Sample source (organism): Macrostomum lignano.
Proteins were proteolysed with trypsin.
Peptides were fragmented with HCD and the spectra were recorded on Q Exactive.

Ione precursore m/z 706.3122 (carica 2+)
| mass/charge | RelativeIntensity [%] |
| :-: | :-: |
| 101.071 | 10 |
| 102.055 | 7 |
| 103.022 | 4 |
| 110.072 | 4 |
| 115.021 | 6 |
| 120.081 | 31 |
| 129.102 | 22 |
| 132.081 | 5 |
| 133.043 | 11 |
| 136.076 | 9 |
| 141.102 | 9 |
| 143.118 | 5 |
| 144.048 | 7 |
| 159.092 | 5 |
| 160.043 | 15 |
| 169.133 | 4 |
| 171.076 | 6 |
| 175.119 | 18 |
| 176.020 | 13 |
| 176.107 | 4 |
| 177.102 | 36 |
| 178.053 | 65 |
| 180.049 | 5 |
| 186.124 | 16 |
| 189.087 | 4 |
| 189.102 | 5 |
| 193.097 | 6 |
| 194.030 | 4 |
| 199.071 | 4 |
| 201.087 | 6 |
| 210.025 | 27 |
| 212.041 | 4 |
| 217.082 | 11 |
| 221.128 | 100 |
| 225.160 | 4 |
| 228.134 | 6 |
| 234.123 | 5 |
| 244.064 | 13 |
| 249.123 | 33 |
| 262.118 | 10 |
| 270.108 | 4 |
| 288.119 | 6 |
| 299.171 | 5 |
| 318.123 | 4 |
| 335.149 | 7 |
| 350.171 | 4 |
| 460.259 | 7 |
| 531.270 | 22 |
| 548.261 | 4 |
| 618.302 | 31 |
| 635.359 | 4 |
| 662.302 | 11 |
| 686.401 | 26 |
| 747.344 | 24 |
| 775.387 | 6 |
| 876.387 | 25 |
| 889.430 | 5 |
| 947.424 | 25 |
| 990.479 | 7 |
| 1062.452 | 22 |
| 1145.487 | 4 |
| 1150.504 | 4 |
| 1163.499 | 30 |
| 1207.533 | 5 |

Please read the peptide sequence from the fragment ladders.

Precursor record: m/z 706.3122 | charge 2+ | neutral mass 1410.610 Da.

For the y series, read from the C-terminus and start from water plus a proton (19.018):
y1 175.119: +156.101 = R
y2 335.149: +160.030 = C(+57.02)
y4 531.270: +196.121 = tentatively P + V, order unknown
y5 618.302: +87.032 = S
y6 747.344: +129.042 = E
y7 876.387: +129.043 = E
y8 947.424: +71.037 = A
y9 1062.452: +115.028 = D
y10 1163.499: +101.047 = T
MH+ minus the last y ion: 248.12 = tentatively F + T, order unknown

Reading from the N-terminal end, the b series starts at a proton (1.007):
b2 249.123: +248.116 = tentatively F + T, order unknown
b3 350.171: +101.048 = T

Combined: {248.116}TDAEES{196.121}C(cam)R. These steps give only the mass of each gap.

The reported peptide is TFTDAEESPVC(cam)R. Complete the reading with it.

TF weighs 248.116, for the gap of 248.116.
PV weighs 196.121, for the gap of 196.121.
Peptide mass: 1410.609 Da (calculated).

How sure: 99%
Peak assignments:
mz,ion
221.128,a2
249.123,b2
120.081,imm(F)
618.302,y5
1163.499,y10
876.387,y7
947.424,y8
747.344,y6
531.270,y4
1062.452,y9
175.119,y1
217.082,int TD
133.043,imm(C(cam))
335.149,y2
102.055,imm(E)
288.119,int TDA
201.087,int AE
318.123,y2-NH3
1145.487,y10-H2O
189.087,int TD-CO
350.171,b3
199.071,int TD-H2O
270.108,int TDA-H2O